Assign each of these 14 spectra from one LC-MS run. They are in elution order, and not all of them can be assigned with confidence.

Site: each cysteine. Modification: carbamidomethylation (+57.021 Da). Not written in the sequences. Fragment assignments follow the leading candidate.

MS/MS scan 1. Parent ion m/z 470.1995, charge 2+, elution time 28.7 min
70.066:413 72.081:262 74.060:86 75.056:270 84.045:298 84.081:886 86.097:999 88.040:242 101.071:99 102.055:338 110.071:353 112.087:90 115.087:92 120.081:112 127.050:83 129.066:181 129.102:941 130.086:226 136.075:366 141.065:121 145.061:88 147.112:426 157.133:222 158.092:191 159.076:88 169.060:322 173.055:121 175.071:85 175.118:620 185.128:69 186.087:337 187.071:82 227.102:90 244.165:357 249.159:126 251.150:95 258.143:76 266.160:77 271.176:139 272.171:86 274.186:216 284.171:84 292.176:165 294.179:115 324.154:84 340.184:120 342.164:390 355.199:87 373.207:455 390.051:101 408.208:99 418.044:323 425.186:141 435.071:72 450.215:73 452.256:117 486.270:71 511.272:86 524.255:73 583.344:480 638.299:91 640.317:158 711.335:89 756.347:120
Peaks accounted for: 147.11 y1, 425.19 y3, 524.26 y4, 638.30 y5, 173.06 b2, 129.10 y1-H2O, 130.09 y1-NH3, 88.04 a1, 145.06 a2, 72.08 imm. V, 84.05 imm. E-H2O, 84.08 imm. K-NH3, 102.06 imm. E
Peptide call: DGENVMM(ox)K (0.50); else DGENVM(ox)MK (0.40)
The fragments leave the site open.
Protein match: Spermatid perinuclear RNA-binding protein (Strbp, Q91WM1); Protein positions: 177-184; Taxon: Mus musculus

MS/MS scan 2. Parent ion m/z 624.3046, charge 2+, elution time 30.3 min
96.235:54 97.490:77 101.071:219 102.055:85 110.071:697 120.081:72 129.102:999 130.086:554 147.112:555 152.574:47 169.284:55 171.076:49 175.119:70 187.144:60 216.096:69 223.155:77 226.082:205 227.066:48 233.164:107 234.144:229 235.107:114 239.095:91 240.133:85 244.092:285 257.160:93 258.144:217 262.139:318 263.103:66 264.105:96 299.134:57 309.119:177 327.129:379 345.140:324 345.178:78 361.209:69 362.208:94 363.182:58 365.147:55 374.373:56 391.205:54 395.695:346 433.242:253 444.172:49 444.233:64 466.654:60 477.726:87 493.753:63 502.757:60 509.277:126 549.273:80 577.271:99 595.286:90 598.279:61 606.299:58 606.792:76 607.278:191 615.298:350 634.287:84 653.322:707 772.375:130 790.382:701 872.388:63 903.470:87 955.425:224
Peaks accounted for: 147.11 y1, 433.24 y4, 653.32 y6, 790.38 y7, 395.70 y7 2+, 903.47 y8, 502.76 y9 2+, 244.09 b2, 345.14 b3, 595.29 b5, 872.39 b8, 129.10 y1-H2O, 130.09 y1-NH3, 257.16 y2-H2O, 258.14 y2-NH3, 772.38 y7-H2O, 493.75 y9-H2O 2+, 226.08 b2-H2O, 227.07 b2-NH3, 327.13 b3-H2O, 577.27 b5-H2O, 634.29 b6-H2O, 955.43 b9-H2O, 102.06 a1, 216.10 a2, 615.30 prec-H2O 2+, 101.07 imm. Q, 110.07 imm. H
Peptide call: ENTLHGYGTQK (0.99)
Formula: C53H82N16O19; Calculated mass: 1246.5942 Da; Matched intensity: 71%; Cleavages seen: 7 of 10; Protein match: TRIO and F-actin-binding protein (Triobp, Q99KW3); Protein positions: 1552-1562; Taxon: Mus musculus

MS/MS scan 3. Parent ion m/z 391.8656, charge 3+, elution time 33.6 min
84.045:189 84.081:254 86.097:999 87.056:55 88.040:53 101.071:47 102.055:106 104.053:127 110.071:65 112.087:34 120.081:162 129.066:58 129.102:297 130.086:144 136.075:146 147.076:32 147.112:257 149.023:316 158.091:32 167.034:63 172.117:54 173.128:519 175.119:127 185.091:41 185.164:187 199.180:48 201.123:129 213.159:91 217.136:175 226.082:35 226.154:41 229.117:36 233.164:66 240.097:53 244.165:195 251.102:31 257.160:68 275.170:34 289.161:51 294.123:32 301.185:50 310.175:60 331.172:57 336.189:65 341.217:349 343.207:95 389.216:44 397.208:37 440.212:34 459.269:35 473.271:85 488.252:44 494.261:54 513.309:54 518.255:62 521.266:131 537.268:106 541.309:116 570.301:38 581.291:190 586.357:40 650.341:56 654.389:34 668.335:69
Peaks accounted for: 147.11 y1, 244.17 y2, 341.22 y3, 488.25 y4, 213.16 b2, 129.10 y1-H2O, 130.09 y1-NH3, 226.15 y2-H2O, 185.16 a2, 84.05 imm. E-H2O, 84.08 imm. K-NH3, 86.10 imm. L/I, 88.04 imm. D, 101.07 imm. Q, 102.06 imm. E, 104.05 imm. M
Peptide call: IVEQDTM(ox)PPK (0.99)
Formula: C50H84N12O18S; Calculated mass: 1172.5747 Da; Matched intensity: 46%; Cleavages seen: 5 of 9

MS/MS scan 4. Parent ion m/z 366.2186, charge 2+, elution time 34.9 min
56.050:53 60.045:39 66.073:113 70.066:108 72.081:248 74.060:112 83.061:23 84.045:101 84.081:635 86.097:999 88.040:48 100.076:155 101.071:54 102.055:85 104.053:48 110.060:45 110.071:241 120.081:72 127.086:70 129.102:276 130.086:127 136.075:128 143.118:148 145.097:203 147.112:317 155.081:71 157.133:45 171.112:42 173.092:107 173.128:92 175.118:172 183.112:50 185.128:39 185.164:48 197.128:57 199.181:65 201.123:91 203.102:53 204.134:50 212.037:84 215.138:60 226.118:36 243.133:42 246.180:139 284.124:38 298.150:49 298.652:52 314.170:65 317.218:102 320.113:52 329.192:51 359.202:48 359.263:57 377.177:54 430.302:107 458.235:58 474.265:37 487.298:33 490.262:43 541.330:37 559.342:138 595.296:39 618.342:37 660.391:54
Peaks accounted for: 147.11 y1, 246.18 y2, 317.22 y3, 430.30 y4, 559.34 y5, 660.39 y6, 173.09 b2, 129.10 y1-H2O, 130.09 y1-NH3, 541.33 y5-H2O, 155.08 b2-H2O, 284.12 b3-H2O, 145.10 a2, 314.17 internal-ELA, 72.08 imm. V, 74.06 imm. T, 84.05 imm. E-H2O, 84.08 imm. K-NH3, 86.10 imm. L/I, 102.06 imm. E
Peptide call: ATELAVK (0.99)
Formula: C32H58N8O11; Calculated mass: 730.4225 Da; Matched intensity: 57%; Cleavages seen: 6 of 6; Protein match: NF-kappa-B-repressing factor (Nkrf, Q8BY02); Protein positions: 266-272; Taxon: Mus musculus

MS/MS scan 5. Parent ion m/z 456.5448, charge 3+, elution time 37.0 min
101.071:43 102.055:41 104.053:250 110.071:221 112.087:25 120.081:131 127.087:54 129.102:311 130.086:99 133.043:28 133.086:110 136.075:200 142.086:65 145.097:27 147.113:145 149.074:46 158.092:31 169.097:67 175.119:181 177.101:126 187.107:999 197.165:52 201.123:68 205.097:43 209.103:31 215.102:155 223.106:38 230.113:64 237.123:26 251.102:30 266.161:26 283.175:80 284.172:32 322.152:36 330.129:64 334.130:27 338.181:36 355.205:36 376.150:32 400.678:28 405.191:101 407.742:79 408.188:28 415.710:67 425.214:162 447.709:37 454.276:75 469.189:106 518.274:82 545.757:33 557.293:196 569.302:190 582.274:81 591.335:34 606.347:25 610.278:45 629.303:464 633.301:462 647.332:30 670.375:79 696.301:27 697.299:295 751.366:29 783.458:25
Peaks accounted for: 147.11 y1, 284.17 y2, 355.21 y3, 454.28 y4, 591.34 y5, 751.37 y6, 129.10 y1-H2O, 130.09 y1-NH3, 266.16 y2-H2O, 338.18 y3-NH3, 545.76 y9-H2O 2+, 610.28 y10-NH3 2+, 101.07 imm. Q, 102.06 imm. E, 104.05 imm. M, 110.07 imm. H, 133.04 imm. C(cam)
Peptide call: MQEDLCHVAHK (0.99)
Formula: C56H90N18O18S2; Calculated mass: 1366.6122 Da; Matched intensity: 22%; Cleavages seen: 6 of 10

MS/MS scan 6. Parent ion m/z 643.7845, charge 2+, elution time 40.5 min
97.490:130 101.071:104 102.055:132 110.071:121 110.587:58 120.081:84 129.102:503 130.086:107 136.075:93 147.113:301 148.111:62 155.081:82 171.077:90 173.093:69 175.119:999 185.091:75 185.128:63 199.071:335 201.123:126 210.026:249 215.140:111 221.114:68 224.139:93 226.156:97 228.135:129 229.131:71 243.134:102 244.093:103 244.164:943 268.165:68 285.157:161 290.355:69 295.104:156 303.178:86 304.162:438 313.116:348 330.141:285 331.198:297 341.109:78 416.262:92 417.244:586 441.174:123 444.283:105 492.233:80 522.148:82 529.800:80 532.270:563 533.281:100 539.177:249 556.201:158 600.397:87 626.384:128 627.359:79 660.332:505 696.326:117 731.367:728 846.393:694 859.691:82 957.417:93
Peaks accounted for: 175.12 y1, 304.16 y2, 417.24 y3, 532.27 y4, 660.33 y5, 731.37 y6, 846.39 y7, 199.07 b2, 313.12 b3, 441.17 b4, 556.20 b5, 957.42 y8-NH3, 295.10 b3-H2O, 539.18 b5-NH3, 171.08 a2, 215.14 internal-IE-CO, 243.13 internal-IE, 244.09 internal-QD, 330.14 internal-SNQ, 101.07 imm. Q, 102.06 imm. E
Peptide call: (pyro)-QSNQDAQDIER (0.99)
Formula: C50H79N17O23; Calculated mass: 1285.5535 Da; Matched intensity: 56%; Cleavages seen: 9 of 10; Protein match: Tyrosine-protein phosphatase non-receptor type 13 (Ptpn13, Q64512); Protein positions: 868-878; Taxon: Mus musculus

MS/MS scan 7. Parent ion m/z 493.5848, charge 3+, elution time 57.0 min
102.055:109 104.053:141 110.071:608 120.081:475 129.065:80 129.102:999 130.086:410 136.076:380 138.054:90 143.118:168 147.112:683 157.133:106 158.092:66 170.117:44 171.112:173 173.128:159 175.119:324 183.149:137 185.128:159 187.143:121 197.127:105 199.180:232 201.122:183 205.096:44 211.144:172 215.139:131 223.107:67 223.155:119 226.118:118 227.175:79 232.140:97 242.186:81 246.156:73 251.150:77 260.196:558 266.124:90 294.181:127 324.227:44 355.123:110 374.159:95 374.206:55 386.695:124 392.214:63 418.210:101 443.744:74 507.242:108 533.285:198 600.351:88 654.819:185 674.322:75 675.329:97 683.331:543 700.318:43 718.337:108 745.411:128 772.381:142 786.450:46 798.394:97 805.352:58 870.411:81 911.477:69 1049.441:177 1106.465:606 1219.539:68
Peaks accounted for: 147.11 y1, 260.20 y2, 654.82 y11 2+, 683.33 y12 2+, 171.11 b2, 1219.54 b11, 129.10 y1-H2O, 130.09 y1-NH3, 242.19 y2-H2O, 674.32 y12-H2O 2+, 143.12 a2, 374.16 internal-GCR, 120.08 imm. F
Peptide call: LGCRPQTGFSDIK (0.90)
Formula: C63H103N19O20S; Calculated mass: 1477.7347 Da; Matched intensity: 40%; Cleavages seen: 4 of 12; Protein match: Protein kinase C zeta type (Prkcz, Q02956); Protein positions: 501-513; Taxon: Mus musculus

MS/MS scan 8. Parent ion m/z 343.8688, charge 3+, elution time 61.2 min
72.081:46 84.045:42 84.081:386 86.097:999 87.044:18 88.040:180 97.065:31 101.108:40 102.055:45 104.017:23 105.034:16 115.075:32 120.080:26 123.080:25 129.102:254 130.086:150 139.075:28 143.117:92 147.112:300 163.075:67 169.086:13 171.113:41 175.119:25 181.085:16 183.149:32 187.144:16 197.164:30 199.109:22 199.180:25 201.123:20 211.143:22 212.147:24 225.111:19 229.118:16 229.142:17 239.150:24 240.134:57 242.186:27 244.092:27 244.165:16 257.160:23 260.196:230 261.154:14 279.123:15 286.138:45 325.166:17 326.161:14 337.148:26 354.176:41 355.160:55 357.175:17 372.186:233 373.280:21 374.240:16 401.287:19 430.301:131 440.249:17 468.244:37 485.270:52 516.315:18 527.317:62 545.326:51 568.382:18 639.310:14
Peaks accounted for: 147.11 y1, 260.20 y2, 373.28 y3, 187.14 y3 2+, 430.30 y4, 545.33 y5, 257.16 b2, 372.19 b3, 485.27 b4, 129.10 y1-H2O, 130.09 y1-NH3, 242.19 y2-H2O, 527.32 y5-H2O, 239.15 b2-H2O, 240.13 b2-NH3, 120.08 b2-H2O 2+, 354.18 b3-H2O, 355.16 b3-NH3, 468.24 b4-NH3, 639.31 b6-H2O, 101.11 a1, 143.12 internal-GL-CO, 171.11 internal-GL, 201.12 internal-DL-CO, 229.12 internal-DL, 244.09 internal-QD, 286.14 internal-LDG, 357.18 internal-QDL, 84.05 imm. Q-NH3, 84.08 imm. K-NH3, 86.10 imm. L/I, 88.04 imm. D
Peptide call: KQDLDGLIK (0.99)
Formula: C45H80N12O15; Calculated mass: 1028.5866 Da; Matched intensity: 83%; Cleavages seen: 7 of 8; Protein match: Sciellin (Scel, Q9EQG3); Protein positions: 321-329; Taxon: Mus musculus

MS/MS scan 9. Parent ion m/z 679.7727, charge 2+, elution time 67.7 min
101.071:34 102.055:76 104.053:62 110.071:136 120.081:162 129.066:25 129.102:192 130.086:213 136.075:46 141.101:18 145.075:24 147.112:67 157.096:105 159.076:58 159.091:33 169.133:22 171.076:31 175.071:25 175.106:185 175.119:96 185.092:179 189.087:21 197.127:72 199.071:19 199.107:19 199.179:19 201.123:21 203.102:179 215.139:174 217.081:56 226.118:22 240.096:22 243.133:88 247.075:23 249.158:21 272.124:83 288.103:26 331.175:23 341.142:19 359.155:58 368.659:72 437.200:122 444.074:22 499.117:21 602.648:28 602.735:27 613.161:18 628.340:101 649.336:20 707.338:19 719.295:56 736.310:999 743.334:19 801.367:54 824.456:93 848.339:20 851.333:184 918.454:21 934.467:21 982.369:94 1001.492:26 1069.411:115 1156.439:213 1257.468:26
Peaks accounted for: 175.12 y1, 437.20 y3, 736.31 y6, 368.66 y6 2+, 851.33 y7, 982.37 y8, 1069.41 y9, 1156.44 y10, 203.10 b2, 185.09 b2-H2O, 272.12 b3-H2O, 359.16 b4-H2O, 175.11 a2, 171.08 internal-TS-H2O, 175.07 internal-SS, 189.09 internal-TS, 247.08 internal-MD, 104.05 imm. M
Peptide call: TTSSMDPSDMMR (0.99)
Formula: C51H87N15O22S3; Calculated mass: 1357.5312 Da; Matched intensity: 53%; Cleavages seen: 7 of 11; Protein match: MAP/microtubule affinity-regulating kinase 3 (Mark3, Q03141); Protein positions: 666-677; Taxon: Mus musculus

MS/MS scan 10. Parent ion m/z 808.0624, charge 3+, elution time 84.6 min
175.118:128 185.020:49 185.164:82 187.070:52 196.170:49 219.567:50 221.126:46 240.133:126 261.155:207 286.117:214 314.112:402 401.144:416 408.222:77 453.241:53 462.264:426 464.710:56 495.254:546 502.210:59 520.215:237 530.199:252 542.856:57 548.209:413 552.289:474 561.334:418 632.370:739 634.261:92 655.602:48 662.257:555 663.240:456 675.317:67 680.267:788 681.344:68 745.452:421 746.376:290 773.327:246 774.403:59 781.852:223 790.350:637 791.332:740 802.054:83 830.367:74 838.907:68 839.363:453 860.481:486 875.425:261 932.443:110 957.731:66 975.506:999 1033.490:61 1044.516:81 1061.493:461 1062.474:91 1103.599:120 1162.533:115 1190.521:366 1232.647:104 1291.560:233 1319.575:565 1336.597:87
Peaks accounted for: 175.12 y1, 462.26 y4, 561.33 y5, 632.37 y6, 745.45 y7, 860.48 y8, 975.51 y9, 1103.60 y10, 1232.65 y11, 681.34 y12 2+, 838.91 y15 2+, 746.38 b6, 875.43 b7, 932.44 b8, 1061.49 b9, 1190.52 b10, 1319.58 b11, 781.85 b13 2+, 839.36 b14 2+, 773.33 b13-NH3 2+, 830.37 b14-H2O 2+, 185.16 a2, 1033.49 a9, 1162.53 a10, 802.05 prec-H2O 3+, 187.07 internal-EG, 502.21 internal-EEKD
Peptide call: VIDRFDEGEEEKDDLAVSSIR (0.99)
Formula: C102H164N28O40; Calculated mass: 2421.1660 Da; Matched intensity: 49%; Cleavages seen: 13 of 20; Protein match: Protein AATF (Aatf, Q9JKX4); Protein positions: 36-56; Taxon: Mus musculus

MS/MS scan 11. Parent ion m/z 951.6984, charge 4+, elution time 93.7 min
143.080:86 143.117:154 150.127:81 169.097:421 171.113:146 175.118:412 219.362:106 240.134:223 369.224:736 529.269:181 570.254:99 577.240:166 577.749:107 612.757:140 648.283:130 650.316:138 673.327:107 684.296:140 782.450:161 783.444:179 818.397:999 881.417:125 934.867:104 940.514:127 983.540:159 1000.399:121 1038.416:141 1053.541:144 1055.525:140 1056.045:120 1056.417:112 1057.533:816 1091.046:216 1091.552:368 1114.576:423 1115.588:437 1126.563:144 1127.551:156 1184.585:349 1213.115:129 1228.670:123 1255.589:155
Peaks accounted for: 175.12 y1, 650.32 y6, 818.40 y8, 1057.53 y11, 529.27 y11 2+, 1055.53 y22 2+, 1091.05 y23 2+, 1126.56 y24 2+, 570.25 b5, 1056.42 b10, 1038.42 b10-H2O, 240.13 internal-PAA, 1091.55 y23 2+ isotope
Peptide call: SPEQQDQEGGPAAAADAASEELRPGAAAAPAAPAETASSR (0.60); else none of these (0.40)

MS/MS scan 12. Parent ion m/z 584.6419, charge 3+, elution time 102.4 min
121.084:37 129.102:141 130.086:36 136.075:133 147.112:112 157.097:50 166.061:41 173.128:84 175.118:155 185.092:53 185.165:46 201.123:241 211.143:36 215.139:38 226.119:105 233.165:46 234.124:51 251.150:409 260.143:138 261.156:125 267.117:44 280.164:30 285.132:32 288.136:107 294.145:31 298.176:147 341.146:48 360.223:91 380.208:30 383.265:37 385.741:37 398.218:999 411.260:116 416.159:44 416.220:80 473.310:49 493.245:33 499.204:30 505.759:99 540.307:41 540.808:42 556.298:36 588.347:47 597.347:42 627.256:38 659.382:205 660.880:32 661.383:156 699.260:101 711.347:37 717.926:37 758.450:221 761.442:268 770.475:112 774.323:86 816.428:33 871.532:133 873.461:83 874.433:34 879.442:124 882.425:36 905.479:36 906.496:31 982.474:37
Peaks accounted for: 147.11 y1, 261.16 y2, 360.22 y3, 473.31 y4, 770.48 y7, 385.74 y7 2+, 129.10 y1-H2O, 130.09 y1-NH3
Peptide call: LGLPQDQDDPSLLVNK (0.90)
Formula: C76H126N20O27; Calculated mass: 1750.9101 Da; Matched intensity: 11%; Cleavages seen: 5 of 15; Protein match: Specifically androgen-regulated gene protein (Sarg, Q8BI29); Protein positions: 356-371; Taxon: Mus musculus

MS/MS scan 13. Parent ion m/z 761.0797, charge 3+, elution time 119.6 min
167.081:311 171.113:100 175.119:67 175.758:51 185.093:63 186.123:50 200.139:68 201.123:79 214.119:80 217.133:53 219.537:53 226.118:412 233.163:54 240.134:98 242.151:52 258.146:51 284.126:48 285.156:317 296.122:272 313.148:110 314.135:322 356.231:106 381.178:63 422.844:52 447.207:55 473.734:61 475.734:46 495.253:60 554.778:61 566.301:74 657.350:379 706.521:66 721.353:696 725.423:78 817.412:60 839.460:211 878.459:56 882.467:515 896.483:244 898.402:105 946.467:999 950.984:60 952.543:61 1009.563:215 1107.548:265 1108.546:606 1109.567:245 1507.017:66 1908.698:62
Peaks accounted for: 381.18 y3, 721.35 y7, 946.47 y9, 473.73 y9 2+, 171.11 b2, 285.16 b3, 896.48 b9, 1009.56 b10, 882.47 y9-CH4SO, 878.46 b9-H2O, 313.15 internal-PNT, 495.25 internal-PQPTA
Peptide call: VANVPNTSLLVNIPQPTAASM(ox)K (0.90)
Formula: C99H169N27O32S; Calculated mass: 2280.2148 Da; Matched intensity: 42%; Cleavages seen: 7 of 21; Protein match: Transcriptional repressor p66 alpha (Gatad2a, Q8CHY6); Protein positions: 289-310; Taxon: Mus musculus

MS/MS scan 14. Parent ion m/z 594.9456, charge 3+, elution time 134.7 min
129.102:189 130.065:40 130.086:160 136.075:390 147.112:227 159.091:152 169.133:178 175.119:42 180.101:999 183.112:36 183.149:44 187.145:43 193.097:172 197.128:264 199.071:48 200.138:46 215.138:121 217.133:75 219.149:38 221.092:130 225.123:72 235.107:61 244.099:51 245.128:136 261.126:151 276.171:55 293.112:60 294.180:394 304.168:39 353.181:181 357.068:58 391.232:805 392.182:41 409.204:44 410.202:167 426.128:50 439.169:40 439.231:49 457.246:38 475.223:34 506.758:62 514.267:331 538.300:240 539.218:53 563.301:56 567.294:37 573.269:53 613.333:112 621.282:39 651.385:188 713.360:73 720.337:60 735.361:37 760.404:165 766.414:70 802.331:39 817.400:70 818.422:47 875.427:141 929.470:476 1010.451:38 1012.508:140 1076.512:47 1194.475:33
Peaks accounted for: 147.11 y1, 294.18 y2, 457.25 y3, 514.27 y4, 613.33 y5, 760.40 y6, 875.43 y7, 129.10 y1-H2O, 130.09 y1-NH3, 276.17 y2-H2O, 439.23 y3-H2O, 225.12 b2-H2O, 353.18 b3-H2O, 410.20 b4-H2O, 573.27 b5-H2O, 215.14 a2, 136.08 imm. Y
Peptide call: ELQGYESTDFVGYFK (0.99)
Formula: C83H115N17O27; Calculated mass: 1781.8148 Da; Matched intensity: 33%; Cleavages seen: 7 of 14; Protein match: Scinderin (Scin, Q60604); Protein positions: 98-112; Taxon: Mus musculus

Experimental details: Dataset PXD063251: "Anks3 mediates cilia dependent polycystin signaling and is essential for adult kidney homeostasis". Species sampled: Mus musculus. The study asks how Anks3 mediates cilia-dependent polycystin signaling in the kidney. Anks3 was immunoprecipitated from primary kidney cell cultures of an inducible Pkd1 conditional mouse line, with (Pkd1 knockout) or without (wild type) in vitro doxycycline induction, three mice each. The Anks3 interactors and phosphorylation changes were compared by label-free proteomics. Experimental condition: strain: Pkd1 flox/flox; Pax8rtTA; TetOCre; material: primary kidney cell culture; extract: anti-Anks3 immunoprecipitate, 75 kDa gel band. Digestion of the proteins employed trypsin. The experiment used Q Exactive Plus as its mass spectrometer.